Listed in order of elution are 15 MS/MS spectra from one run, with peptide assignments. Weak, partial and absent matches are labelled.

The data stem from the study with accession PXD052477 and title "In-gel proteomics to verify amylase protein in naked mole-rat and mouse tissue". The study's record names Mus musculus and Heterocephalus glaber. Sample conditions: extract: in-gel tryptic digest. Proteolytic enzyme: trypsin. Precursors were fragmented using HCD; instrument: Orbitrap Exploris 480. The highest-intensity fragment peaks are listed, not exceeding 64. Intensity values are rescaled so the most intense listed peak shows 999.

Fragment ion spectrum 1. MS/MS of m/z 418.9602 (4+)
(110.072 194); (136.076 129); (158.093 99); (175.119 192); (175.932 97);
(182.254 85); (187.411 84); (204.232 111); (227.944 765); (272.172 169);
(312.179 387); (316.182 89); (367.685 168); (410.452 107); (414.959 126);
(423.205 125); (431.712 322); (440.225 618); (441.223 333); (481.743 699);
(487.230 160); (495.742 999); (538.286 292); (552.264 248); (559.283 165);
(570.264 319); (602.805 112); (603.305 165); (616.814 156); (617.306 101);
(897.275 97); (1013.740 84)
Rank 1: YREREQQIEEHR
Est. probability: 0.99
Peak annotations:
(110.072 194) (Imm-H); (136.076 129) (Imm-Y); (158.093 99) (y1-NH3); (175.119 192) (y1); (175.932 97) (?);
(182.254 85) (?); (187.411 84) (?); (204.232 111) (?); (227.944 765) (?); (272.172 169) (?);
(312.179 387) (y2); (316.182 89) (?); (367.685 168) (b5^2); (410.452 107) (?); (414.959 126) (?);
(423.205 125) (y3-H2O); (431.712 322) (b6^2); (440.225 618) (?); (441.223 333) (y3); (481.743 699) (?);
(487.230 160) (b7-NH3^2); (495.742 999) (b7^2); (538.286 292) (?); (552.264 248) (?); (559.283 165) (?);
(570.264 319) (y4); (602.805 112) (?); (603.305 165) (?); (616.814 156) (?); (617.306 101) (?);
(897.275 97) (?); (1013.740 84) (?)

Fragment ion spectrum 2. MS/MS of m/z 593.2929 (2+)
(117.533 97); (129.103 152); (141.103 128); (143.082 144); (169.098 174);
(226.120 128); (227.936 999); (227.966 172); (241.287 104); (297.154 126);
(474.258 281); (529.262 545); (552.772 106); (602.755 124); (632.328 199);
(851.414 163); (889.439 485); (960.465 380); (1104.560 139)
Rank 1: GAPAGAEASPTEK
Est. probability: 0.90
Peak annotations:
(117.533 97) (?); (129.103 152) (y1-H2O); (141.103 128) (internal-AP-CO); (143.082 144) (?); (169.098 174) (internal-AP);
(226.120 128) (b3); (227.936 999) (?); (227.966 172) (?); (241.287 104) (?); (297.154 126) (b4);
(474.258 281) (y4); (529.262 545) (y11^2); (552.772 106) (?); (602.755 124) (?); (632.328 199) (y6);
(851.414 163) (?); (889.439 485) (y9); (960.465 380) (y10); (1104.560 139) (?)

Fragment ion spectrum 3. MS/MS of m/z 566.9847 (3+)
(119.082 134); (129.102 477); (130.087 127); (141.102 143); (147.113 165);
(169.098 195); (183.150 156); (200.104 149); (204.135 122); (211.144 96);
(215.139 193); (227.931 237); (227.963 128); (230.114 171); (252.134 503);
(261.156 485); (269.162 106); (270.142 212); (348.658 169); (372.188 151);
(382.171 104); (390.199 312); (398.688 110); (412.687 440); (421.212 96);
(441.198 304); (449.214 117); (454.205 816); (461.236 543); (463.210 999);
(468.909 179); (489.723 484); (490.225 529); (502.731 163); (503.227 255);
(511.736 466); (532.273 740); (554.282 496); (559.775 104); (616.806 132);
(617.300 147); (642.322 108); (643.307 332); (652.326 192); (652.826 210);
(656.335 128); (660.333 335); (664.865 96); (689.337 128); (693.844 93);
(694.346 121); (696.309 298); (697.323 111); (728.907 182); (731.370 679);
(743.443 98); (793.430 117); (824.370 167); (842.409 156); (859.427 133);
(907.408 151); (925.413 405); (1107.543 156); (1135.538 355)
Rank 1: LEKEEAKQIQNLQK
Est. probability: 0.90
Peak annotations:
(119.082 134) (?); (129.102 477) (y1-H2O); (130.087 127) (y1-NH3); (141.102 143) (?); (147.113 165) (y1);
(169.098 195) (?); (183.150 156) (?); (200.104 149) (?); (204.135 122) (?); (211.144 96) (?);
(215.139 193) (a2); (227.931 237) (?); (227.963 128) (?); (230.114 171) (?); (252.134 503) (?);
(261.156 485) (?); (269.162 106) (?); (270.142 212) (?); (348.658 169) (?); (372.188 151) (?);
(382.171 104) (?); (390.199 312) (?); (398.688 110) (?); (412.687 440) (?); (421.212 96) (?);
(441.198 304) (?); (449.214 117) (?); (454.205 816) (?); (461.236 543) (?); (463.210 999) (?);
(468.909 179) (?); (489.723 484) (?); (490.225 529) (?); (502.731 163) (?); (503.227 255) (?);
(511.736 466) (?); (532.273 740) (?); (554.282 496) (?); (559.775 104) (?); (616.806 132) (?);
(617.300 147) (?); (642.322 108) (?); (643.307 332) (?); (652.326 192) (?); (652.826 210) (?);
(656.335 128) (?); (660.333 335) (?); (664.865 96) (y11^2); (689.337 128) (?); (693.844 93) (?);
(694.346 121) (?); (696.309 298) (?); (697.323 111) (?); (728.907 182) (y12^2); (731.370 679) (?);
(743.443 98) (y6); (793.430 117) (y13^2); (824.370 167) (?); (842.409 156) (?); (859.427 133) (?);
(907.408 151) (?); (925.413 405) (?); (1107.543 156) (?); (1135.538 355) (?)

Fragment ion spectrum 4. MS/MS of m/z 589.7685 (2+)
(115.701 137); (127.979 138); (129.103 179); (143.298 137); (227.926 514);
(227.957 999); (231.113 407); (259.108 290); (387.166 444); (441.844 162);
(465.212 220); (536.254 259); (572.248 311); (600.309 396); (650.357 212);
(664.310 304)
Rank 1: [-17.0265]-QFQQGAAGNM[+15.9949]K
Est. probability: 0.99
Peak annotations:
(115.701 137) (?); (127.979 138) (?); (129.103 179) (y1-H2O); (143.298 137) (?); (227.926 514) (?);
(227.957 999) (?); (231.113 407) (a2); (259.108 290) (b2); (387.166 444) (b3); (441.844 162) (?);
(465.212 220) (y4); (536.254 259) (y5); (572.248 311) (b5); (600.309 396) (y7-CH4SO); (650.357 212) (?);
(664.310 304) (y7)

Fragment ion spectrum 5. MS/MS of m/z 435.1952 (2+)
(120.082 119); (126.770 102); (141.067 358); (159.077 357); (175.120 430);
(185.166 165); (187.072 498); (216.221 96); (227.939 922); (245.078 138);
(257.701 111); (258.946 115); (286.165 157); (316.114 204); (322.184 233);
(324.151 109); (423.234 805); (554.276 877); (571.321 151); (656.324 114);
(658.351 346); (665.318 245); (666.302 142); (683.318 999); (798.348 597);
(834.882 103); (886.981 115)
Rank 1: ADEMTFR
Est. probability: 0.99
Peak annotations:
(120.082 119) (Imm-F); (126.770 102) (?); (141.067 358) (?); (159.077 357) (a2); (175.120 430) (y1);
(185.166 165) (?); (187.072 498) (b2); (216.221 96) (?); (227.939 922) (?); (245.078 138) (internal-DE);
(257.701 111) (?); (258.946 115) (?); (286.165 157) (?); (316.114 204) (b3); (322.184 233) (y2);
(324.151 109) (?); (423.234 805) (y3); (554.276 877) (y4); (571.321 151) (?); (656.324 114) (?);
(658.351 346) (?); (665.318 245) (?); (666.302 142) (?); (683.318 999) (y5); (798.348 597) (y6);
(834.882 103) (?); (886.981 115) (?)

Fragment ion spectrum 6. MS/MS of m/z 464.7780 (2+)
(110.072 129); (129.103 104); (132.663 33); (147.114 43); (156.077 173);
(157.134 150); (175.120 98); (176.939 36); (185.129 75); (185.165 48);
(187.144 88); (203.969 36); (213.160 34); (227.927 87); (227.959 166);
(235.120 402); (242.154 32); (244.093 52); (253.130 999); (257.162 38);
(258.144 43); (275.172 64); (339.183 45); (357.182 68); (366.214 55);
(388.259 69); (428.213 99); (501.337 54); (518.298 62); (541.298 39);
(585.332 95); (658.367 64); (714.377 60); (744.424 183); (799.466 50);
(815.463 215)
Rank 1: LADQLIQK
Est. probability: 0.99
Peak annotations:
(110.072 129) (?); (129.103 104) (y1-H2O); (132.663 33) (?); (147.114 43) (y1); (156.077 173) (?);
(157.134 150) (a2); (175.120 98) (?); (176.939 36) (?); (185.129 75) (b2); (185.165 48) (?);
(187.144 88) (?); (203.969 36) (?); (213.160 34) (?); (227.927 87) (?); (227.959 166) (?);
(235.120 402) (?); (242.154 32) (?); (244.093 52) (?); (253.130 999) (?); (257.162 38) (y2-H2O);
(258.144 43) (y2-NH3); (275.172 64) (y2); (339.183 45) (?); (357.182 68) (?); (366.214 55) (?);
(388.259 69) (y3); (428.213 99) (b4); (501.337 54) (y4); (518.298 62) (?); (541.298 39) (b5);
(585.332 95) (?); (658.367 64) (?); (714.377 60) (?); (744.424 183) (y6); (799.466 50) (?);
(815.463 215) (y7)

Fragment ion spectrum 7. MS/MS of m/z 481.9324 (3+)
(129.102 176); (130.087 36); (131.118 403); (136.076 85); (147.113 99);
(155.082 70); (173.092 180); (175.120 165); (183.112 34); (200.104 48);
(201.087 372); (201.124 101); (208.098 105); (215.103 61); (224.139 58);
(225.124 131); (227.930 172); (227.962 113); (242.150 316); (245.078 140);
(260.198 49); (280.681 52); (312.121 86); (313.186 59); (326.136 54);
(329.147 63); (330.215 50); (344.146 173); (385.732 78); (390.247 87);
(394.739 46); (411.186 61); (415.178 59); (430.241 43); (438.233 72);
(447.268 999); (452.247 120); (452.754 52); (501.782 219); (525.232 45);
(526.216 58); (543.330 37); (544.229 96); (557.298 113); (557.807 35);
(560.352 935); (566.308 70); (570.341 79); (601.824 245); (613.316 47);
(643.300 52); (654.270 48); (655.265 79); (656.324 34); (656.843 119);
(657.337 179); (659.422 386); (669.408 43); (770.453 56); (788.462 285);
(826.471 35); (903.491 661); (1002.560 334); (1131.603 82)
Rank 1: LQAEVDEVIGSKR
Est. probability: 0.99
Peak annotations:
(129.102 176) (?); (130.087 36) (?); (131.118 403) (?); (136.076 85) (?); (147.113 99) (?);
(155.082 70) (?); (173.092 180) (internal-AE-CO); (175.120 165) (y1); (183.112 34) (?); (200.104 48) (internal-QA);
(201.087 372) (internal-AE); (201.124 101) (?); (208.098 105) (?); (215.103 61) (internal-VD); (224.139 58) (y4^2);
(225.124 131) (b2-NH3); (227.930 172) (?); (227.962 113) (?); (242.150 316) (b2); (245.078 140) (internal-DE);
(260.198 49) (?); (280.681 52) (y5^2); (312.121 86) (?); (313.186 59) (b3); (326.136 54) (internal-EVD-H2O);
(329.147 63) (internal-QAE); (330.215 50) (y6^2); (344.146 173) (internal-EVD); (385.732 78) (y7-H2O^2); (390.247 87) (y3);
(394.739 46) (y7^2); (411.186 61) (?); (415.178 59) (?); (430.241 43) (y4-NH3); (438.233 72) (?);
(447.268 999) (y4); (452.247 120) (y8^2); (452.754 52) (?); (501.782 219) (y9^2); (525.232 45) (?);
(526.216 58) (?); (543.330 37) (y5-NH3); (544.229 96) (?); (557.298 113) (y10-H2O^2); (557.807 35) (?);
(560.352 935) (y5); (566.308 70) (y10^2); (570.341 79) (?); (601.824 245) (y11^2); (613.316 47) (?);
(643.300 52) (?); (654.270 48) (?); (655.265 79) (?); (656.324 34) (b6); (656.843 119) (y12-H2O^2);
(657.337 179) (y12-NH3^2); (659.422 386) (y6); (669.408 43) (?); (770.453 56) (y7-H2O); (788.462 285) (y7);
(826.471 35) (?); (903.491 661) (y8); (1002.560 334) (y9); (1131.603 82) (y10)

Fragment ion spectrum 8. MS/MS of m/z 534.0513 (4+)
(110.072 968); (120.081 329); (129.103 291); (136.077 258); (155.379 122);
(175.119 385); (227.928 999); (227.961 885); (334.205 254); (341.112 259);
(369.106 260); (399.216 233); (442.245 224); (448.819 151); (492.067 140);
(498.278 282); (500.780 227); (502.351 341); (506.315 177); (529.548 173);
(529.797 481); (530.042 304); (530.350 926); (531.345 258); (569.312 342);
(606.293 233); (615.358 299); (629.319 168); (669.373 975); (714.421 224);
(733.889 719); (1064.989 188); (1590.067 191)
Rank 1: RLFLHESIHNEVVDRLR
Est. probability: 0.90
Peak annotations:
(110.072 968) (Imm-H); (120.081 329) (Imm-F); (129.103 291) (?); (136.077 258) (?); (155.379 122) (?);
(175.119 385) (y1); (227.928 999) (?); (227.961 885) (?); (334.205 254) (b5^2); (341.112 259) (?);
(369.106 260) (?); (399.216 233) (?); (442.245 224) (b7^2); (448.819 151) (?); (492.067 140) (?);
(498.278 282) (?); (500.780 227) (y8^2); (502.351 341) (a4); (506.315 177) (?); (529.548 173) (p-H2O^4);
(529.797 481) (p-NH3^4); (530.042 304) (?); (530.350 926) (b4); (531.345 258) (?); (569.312 342) (y9^2);
(606.293 233) (?); (615.358 299) (?); (629.319 168) (?); (669.373 975) (y11^2); (714.421 224) (?);
(733.889 719) (y12^2); (1064.989 188) (?); (1590.067 191) (?)

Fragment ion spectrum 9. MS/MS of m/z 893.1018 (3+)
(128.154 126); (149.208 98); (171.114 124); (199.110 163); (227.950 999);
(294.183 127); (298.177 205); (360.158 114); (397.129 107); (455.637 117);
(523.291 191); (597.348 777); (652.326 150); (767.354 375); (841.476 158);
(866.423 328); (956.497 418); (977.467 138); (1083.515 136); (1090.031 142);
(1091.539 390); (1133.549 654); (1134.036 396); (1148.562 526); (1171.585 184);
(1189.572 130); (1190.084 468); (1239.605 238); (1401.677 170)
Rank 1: ARVVGNPFDSQTEQGPQVDETQFK
Est. probability: 0.99
Peak annotations:
(128.154 126) (?); (149.208 98) (?); (171.114 124) (?); (199.110 163) (?); (227.950 999) (?);
(294.183 127) (y2); (298.177 205) (?); (360.158 114) (internal-PFD); (397.129 107) (?); (455.637 117) (?);
(523.291 191) (y4); (597.348 777) (b6); (652.326 150) (y5); (767.354 375) (y6); (841.476 158) (b8);
(866.423 328) (y7); (956.497 418) (b9); (977.467 138) (y8-NH3); (1083.515 136) (?); (1090.031 142) (?);
(1091.539 390) (y9); (1133.549 654) (?); (1134.036 396) (?); (1148.562 526) (y10); (1171.585 184) (b11);
(1189.572 130) (?); (1190.084 468) (?); (1239.605 238) (?); (1401.677 170) (b13)

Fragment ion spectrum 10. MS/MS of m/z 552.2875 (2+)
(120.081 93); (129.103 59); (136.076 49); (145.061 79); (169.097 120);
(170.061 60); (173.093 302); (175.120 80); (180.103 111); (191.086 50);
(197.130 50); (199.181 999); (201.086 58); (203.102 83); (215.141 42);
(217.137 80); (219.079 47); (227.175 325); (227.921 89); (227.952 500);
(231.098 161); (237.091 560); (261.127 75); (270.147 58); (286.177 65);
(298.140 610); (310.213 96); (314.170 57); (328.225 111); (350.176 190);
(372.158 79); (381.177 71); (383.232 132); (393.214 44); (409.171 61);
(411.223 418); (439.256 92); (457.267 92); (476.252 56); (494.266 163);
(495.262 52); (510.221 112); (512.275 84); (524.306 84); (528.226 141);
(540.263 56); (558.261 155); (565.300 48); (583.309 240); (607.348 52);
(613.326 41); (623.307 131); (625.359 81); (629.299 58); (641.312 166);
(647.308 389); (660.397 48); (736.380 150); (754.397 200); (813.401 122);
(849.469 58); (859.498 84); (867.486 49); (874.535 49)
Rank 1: LITEPAEIM[+15.9949]A
Est. probability: 0.99
Peak annotations:
(120.081 93) (?); (129.103 59) (?); (136.076 49) (?); (145.061 79) (?); (169.097 120) (?);
(170.061 60) (?); (173.093 302) (y2-CH4SO); (175.120 80) (?); (180.103 111) (?); (191.086 50) (?);
(197.130 50) (?); (199.181 999) (a2); (201.086 58) (?); (203.102 83) (?); (215.141 42) (?);
(217.137 80) (?); (219.079 47) (y2-H2O); (227.175 325) (b2); (227.921 89) (?); (227.952 500) (?);
(231.098 161) (?); (237.091 560) (y2); (261.127 75) (?); (270.147 58) (?); (286.177 65) (y3-CH4SO);
(298.140 610) (internal-EPA); (310.213 96) (b3-H2O); (314.170 57) (internal-AEI); (328.225 111) (b3); (350.176 190) (y3);
(372.158 79) (?); (381.177 71) (?); (383.232 132) (?); (393.214 44) (?); (409.171 61) (?);
(411.223 418) (internal-PAEI); (439.256 92) (b4-H2O); (457.267 92) (b4); (476.252 56) (?); (494.266 163) (?);
(495.262 52) (?); (510.221 112) (?); (512.275 84) (?); (524.306 84) (?); (528.226 141) (?);
(540.263 56) (?); (558.261 155) (internal-PAEIM[+15.9949]); (565.300 48) (?); (583.309 240) (y6-CH4SO); (607.348 52) (b6-H2O);
(613.326 41) (?); (623.307 131) (?); (625.359 81) (b6); (629.299 58) (y6-H2O); (641.312 166) (?);
(647.308 389) (y6); (660.397 48) (?); (736.380 150) (b7-H2O); (754.397 200) (b7); (813.401 122) (y8-CH4SO);
(849.469 58) (b8-H2O); (859.498 84) (?); (867.486 49) (b8); (874.535 49) (?)

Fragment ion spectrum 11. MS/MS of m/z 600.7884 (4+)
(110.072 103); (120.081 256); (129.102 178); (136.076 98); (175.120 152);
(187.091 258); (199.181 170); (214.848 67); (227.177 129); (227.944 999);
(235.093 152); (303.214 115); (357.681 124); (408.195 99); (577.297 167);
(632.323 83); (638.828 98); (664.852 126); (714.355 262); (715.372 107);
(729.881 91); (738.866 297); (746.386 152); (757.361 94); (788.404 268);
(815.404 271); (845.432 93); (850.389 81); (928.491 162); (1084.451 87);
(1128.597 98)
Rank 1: MM[+15.9949]EEIMKYEASILTHDSSIR
Est. probability: 0.30
Other candidates: MMEEIM[+15.9949]KYEASILTHDSSIR (0.30); M[+15.9949]MEEIMKYEASILTHDSSIR (0.25)
Peak annotations (first sequence):
(110.072 103) (Imm-H); (120.081 256) (?); (129.102 178) (?); (136.076 98) (Imm-Y); (175.120 152) (y1);
(187.091 258) (?); (199.181 170) (?); (214.848 67) (?); (227.177 129) (?); (227.944 999) (?);
(235.093 152) (?); (303.214 115) (?); (357.681 124) (y6^2); (408.195 99) (?); (577.297 167) (y5);
(632.323 83) (?); (638.828 98) (?); (664.852 126) (y12^2); (714.355 262) (y6); (715.372 107) (?);
(729.881 91) (?); (738.866 297) (?); (746.386 152) (y13^2); (757.361 94) (?); (788.404 268) (?);
(815.404 271) (y7); (845.432 93) (?); (850.389 81) (?); (928.491 162) (y8); (1084.451 87) (?);
(1128.597 98) (y10)

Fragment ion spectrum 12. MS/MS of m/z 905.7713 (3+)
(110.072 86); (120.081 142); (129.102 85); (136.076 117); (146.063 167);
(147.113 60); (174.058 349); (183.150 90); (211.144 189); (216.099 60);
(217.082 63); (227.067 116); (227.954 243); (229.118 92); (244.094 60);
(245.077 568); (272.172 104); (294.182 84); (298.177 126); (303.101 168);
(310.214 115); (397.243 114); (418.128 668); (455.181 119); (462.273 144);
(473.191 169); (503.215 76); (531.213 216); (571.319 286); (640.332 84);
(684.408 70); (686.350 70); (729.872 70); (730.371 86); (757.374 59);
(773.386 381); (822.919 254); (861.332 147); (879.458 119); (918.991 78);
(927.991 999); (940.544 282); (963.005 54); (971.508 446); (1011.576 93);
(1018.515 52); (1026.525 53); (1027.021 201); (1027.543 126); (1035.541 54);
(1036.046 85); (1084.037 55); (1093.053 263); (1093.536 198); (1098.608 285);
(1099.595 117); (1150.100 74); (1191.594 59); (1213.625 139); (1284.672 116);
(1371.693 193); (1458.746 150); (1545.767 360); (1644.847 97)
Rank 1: [+42.0106]-MEDLDQSPLVSSSADSAPRPQPAFK
Est. probability: 0.99
Peak annotations:
(110.072 86) (?); (120.081 142) (Imm-F); (129.102 85) (y1-H2O); (136.076 117) (?); (146.063 167) (a1);
(147.113 60) (y1); (174.058 349) (b1); (183.150 90) (internal-PL-CO); (211.144 189) (internal-PL); (216.099 60) (internal-QS);
(217.082 63) (internal-ED-CO); (227.067 116) (internal-ED-H2O); (227.954 243) (?); (229.118 92) (internal-DL); (244.094 60) (internal-DQ);
(245.077 568) (internal-ED); (272.172 104) (?); (294.182 84) (y2); (298.177 126) (internal-SPL); (303.101 168) (b2);
(310.214 115) (internal-PLV); (397.243 114) (internal-SPLV); (418.128 668) (b3); (455.181 119) (?); (462.273 144) (y4);
(473.191 169) (internal-EDLD); (503.215 76) (a4); (531.213 216) (b4); (571.319 286) (?); (640.332 84) (?);
(684.408 70) (?); (686.350 70) (y13^2); (729.872 70) (y14^2); (730.371 86) (y14^2+i); (757.374 59) (?);
(773.386 381) (y15^2); (822.919 254) (y16^2); (861.332 147) (b7); (879.458 119) (y17^2); (918.991 78) (y18-H2O^2);
(927.991 999) (y18^2); (940.544 282) (y8); (963.005 54) (y19-NH3^2); (971.508 446) (y19^2); (1011.576 93) (y9);
(1018.515 52) (?); (1026.525 53) (y20-H2O^2); (1027.021 201) (y20-NH3^2); (1027.543 126) (?); (1035.541 54) (y20^2);
(1036.046 85) (y20^2+i); (1084.037 55) (y21-H2O^2); (1093.053 263) (y21^2); (1093.536 198) (?); (1098.608 285) (y10);
(1099.595 117) (?); (1150.100 74) (?); (1191.594 59) (?); (1213.625 139) (y11); (1284.672 116) (y12);
(1371.693 193) (y13); (1458.746 150) (y14); (1545.767 360) (y15); (1644.847 97) (y16)

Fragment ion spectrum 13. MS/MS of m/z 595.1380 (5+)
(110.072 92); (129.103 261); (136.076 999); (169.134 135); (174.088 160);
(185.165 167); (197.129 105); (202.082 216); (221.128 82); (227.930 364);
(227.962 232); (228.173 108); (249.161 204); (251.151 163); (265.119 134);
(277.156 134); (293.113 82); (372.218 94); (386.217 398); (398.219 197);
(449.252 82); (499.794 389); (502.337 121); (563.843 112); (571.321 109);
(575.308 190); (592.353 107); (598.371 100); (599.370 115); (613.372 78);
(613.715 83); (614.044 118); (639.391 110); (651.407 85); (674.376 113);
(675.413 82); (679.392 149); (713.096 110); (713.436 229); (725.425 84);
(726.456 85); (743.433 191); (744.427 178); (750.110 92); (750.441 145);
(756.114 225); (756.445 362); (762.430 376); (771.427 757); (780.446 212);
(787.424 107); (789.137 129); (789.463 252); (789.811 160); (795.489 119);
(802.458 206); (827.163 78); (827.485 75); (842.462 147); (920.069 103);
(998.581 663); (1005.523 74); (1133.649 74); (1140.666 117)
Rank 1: NSEYLVENALHLHLIVKPVYHTLIR
Est. probability: 0.99
Peak annotations:
(110.072 92) (Imm-H); (129.103 261) (?); (136.076 999) (Imm-Y); (169.134 135) (?); (174.088 160) (a2);
(185.165 167) (?); (197.129 105) (?); (202.082 216) (b2); (221.128 82) (?); (227.930 364) (?);
(227.962 232) (?); (228.173 108) (?); (249.161 204) (?); (251.151 163) (?); (265.119 134) (?);
(277.156 134) (?); (293.113 82) (?); (372.218 94) (?); (386.217 398) (?); (398.219 197) (?);
(449.252 82) (?); (499.794 389) (y8^2); (502.337 121) (y4); (563.843 112) (y9^2); (571.321 109) (?);
(575.308 190) (?); (592.353 107) (?); (598.371 100) (?); (599.370 115) (?); (613.372 78) (y10^2);
(613.715 83) (y15^3); (614.044 118) (?); (639.391 110) (y5); (651.407 85) (y16^3); (674.376 113) (?);
(675.413 82) (?); (679.392 149) (?); (713.096 110) (y18^3); (713.436 229) (y18^3+i); (725.425 84) (?);
(726.456 85) (y12^2); (743.433 191) (?); (744.427 178) (?); (750.110 92) (?); (750.441 145) (?);
(756.114 225) (y19^3); (756.445 362) (y19^3+i); (762.430 376) (?); (771.427 757) (?); (780.446 212) (?);
(787.424 107) (?); (789.137 129) (y20^3); (789.463 252) (?); (789.811 160) (?); (795.489 119) (?);
(802.458 206) (y6); (827.163 78) (?); (827.485 75) (?); (842.462 147) (?); (920.069 103) (y15^2);
(998.581 663) (y8); (1005.523 74) (?); (1133.649 74) (y19^2); (1140.666 117) (?)

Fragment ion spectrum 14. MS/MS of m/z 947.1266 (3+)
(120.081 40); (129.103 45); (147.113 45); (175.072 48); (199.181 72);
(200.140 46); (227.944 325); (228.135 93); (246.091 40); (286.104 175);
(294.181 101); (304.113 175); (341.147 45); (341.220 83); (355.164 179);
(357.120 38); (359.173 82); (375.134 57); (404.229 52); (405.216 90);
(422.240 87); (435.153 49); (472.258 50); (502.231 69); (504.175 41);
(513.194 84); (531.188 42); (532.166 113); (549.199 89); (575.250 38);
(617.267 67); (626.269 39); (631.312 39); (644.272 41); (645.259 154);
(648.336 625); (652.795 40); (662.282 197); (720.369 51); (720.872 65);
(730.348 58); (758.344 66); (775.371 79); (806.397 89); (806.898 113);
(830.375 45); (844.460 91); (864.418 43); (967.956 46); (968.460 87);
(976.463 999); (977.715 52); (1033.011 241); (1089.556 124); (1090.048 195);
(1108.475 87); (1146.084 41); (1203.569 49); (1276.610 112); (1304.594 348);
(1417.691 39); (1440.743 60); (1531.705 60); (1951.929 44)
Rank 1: SSEMNILIPQDGDYREFPVPEQFK
Est. probability: 0.99
Peak annotations:
(120.081 40) (Imm-F); (129.103 45) (y1-H2O); (147.113 45) (y1); (175.072 48) (b2); (199.181 72) (?);
(200.140 46) (internal-NI-CO); (227.944 325) (?); (228.135 93) (internal-NI); (246.091 40) (internal-MN); (286.104 175) (b3-H2O);
(294.181 101) (y2); (304.113 175) (b3); (341.147 45) (internal-PQD); (341.220 83) (internal-NIL); (355.164 179) (internal-PEQ);
(357.120 38) (?); (359.173 82) (internal-MNI); (375.134 57) (internal-EMN); (404.229 52) (y3-H2O); (405.216 90) (y3-NH3);
(422.240 87) (y3); (435.153 49) (b4); (472.258 50) (internal-MNIL); (502.231 69) (internal-PEQF); (504.175 41) (?);
(513.194 84) (internal-PQDGD); (531.188 42) (b5-H2O); (532.166 113) (b5-NH3); (549.199 89) (b5); (575.250 38) (?);
(617.267 67) (?); (626.269 39) (?); (631.312 39) (y5-NH3); (644.272 41) (b6-H2O); (645.259 154) (b6-NH3);
(648.336 625) (y5); (652.795 40) (?); (662.282 197) (b6); (720.369 51) (y11^2); (720.872 65) (y11^2+i);
(730.348 58) (?); (758.344 66) (b7-NH3); (775.371 79) (b7); (806.397 89) (y13^2); (806.898 113) (y13^2+i);
(830.375 45) (?); (844.460 91) (y7); (864.418 43) (?); (967.956 46) (y16-NH3^2); (968.460 87) (y16-NH3^2+i);
(976.463 999) (y16^2); (977.715 52) (?); (1033.011 241) (y17^2); (1089.556 124) (y18^2); (1090.048 195) (?);
(1108.475 87) (?); (1146.084 41) (y19^2); (1203.569 49) (?); (1276.610 112) (?); (1304.594 348) (?);
(1417.691 39) (?); (1440.743 60) (?); (1531.705 60) (?); (1951.929 44) (y16)

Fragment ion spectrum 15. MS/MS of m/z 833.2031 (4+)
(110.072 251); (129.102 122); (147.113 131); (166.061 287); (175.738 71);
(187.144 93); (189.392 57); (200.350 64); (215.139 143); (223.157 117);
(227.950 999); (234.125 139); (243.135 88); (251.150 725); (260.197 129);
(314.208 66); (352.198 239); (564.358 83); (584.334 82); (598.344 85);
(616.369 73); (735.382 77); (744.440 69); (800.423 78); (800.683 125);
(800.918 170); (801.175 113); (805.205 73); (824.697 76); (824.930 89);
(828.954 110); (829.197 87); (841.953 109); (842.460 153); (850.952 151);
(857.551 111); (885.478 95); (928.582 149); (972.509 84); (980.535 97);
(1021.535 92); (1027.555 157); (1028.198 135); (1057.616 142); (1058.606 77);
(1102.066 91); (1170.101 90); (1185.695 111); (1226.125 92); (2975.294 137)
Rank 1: IHTIVISVQHNEDITLEAMQEALKEQVIK
Est. probability: 0.90
Peak annotations:
(110.072 251) (Imm-H); (129.102 122) (y1-H2O); (147.113 131) (y1); (166.061 287) (?); (175.738 71) (?);
(187.144 93) (internal-TI-CO); (189.392 57) (?); (200.350 64) (?); (215.139 143) (internal-TI); (223.157 117) (a2);
(227.950 999) (?); (234.125 139) (?); (243.135 88) (internal-LE); (251.150 725) (b2); (260.197 129) (y2);
(314.208 66) (internal-TIV); (352.198 239) (b3); (564.358 83) (b5); (584.334 82) (y10-H2O^2); (598.344 85) (?);
(616.369 73) (y5); (735.382 77) (b13-NH3^2); (744.440 69) (?); (800.423 78) (b14^2); (800.683 125) (?);
(800.918 170) (?); (801.175 113) (?); (805.205 73) (?); (824.697 76) (?); (824.930 89) (?);
(828.954 110) (p-NH3^4); (829.197 87) (?); (841.953 109) (b15-H2O^2); (842.460 153) (b15-H2O^2+i); (850.952 151) (b15^2);
(857.551 111) (y7); (885.478 95) (?); (928.582 149) (y8); (972.509 84) (?); (980.535 97) (?);
(1021.535 92) (?); (1027.555 157) (?); (1028.198 135) (?); (1057.616 142) (y9); (1058.606 77) (?);
(1102.066 91) (?); (1170.101 90) (y20^2); (1185.695 111) (y10); (1226.125 92) (?); (2975.294 137) (?)